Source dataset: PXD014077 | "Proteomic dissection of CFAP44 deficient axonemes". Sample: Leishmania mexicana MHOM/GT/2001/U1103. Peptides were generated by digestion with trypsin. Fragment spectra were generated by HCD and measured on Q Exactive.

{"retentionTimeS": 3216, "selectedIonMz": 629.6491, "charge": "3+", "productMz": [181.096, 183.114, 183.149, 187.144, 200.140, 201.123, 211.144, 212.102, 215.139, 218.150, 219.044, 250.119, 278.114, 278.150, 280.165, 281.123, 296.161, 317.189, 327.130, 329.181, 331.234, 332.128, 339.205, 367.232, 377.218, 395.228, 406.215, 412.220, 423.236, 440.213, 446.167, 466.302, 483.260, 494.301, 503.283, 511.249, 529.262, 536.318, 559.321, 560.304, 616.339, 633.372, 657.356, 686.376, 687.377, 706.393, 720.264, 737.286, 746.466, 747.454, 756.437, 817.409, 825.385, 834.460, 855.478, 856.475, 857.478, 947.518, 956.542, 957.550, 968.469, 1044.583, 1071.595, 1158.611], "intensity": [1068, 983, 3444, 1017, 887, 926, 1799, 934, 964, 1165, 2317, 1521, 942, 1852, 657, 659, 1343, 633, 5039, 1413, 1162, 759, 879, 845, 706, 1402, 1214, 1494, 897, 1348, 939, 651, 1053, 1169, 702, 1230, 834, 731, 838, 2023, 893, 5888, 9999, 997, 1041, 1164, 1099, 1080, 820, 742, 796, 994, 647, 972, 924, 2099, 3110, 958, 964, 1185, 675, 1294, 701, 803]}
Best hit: C(+57.02)GIN(+0.98)YQPPTVVPGGDLAK (about even)
Fragment assignments: 657.356 [y7], 327.130 [internal PGGD], 560.304 [y6], 278.150 [internal PPT-18], 329.181 [y7^2], 395.228 [internal PPTV], 440.213 [internal PGGDL], 296.161 [internal PPT], 511.249 [internal PGGDLA], 494.301 [internal PPTVV], 218.150 [y2], 331.234 [y3], 720.264 [b6-17], 737.286 [b6], 956.542 [y10], 446.167 [b4], 212.102 [internal PGG], 201.123 [y2-17], 200.140 [y2-18], 503.283 [y5]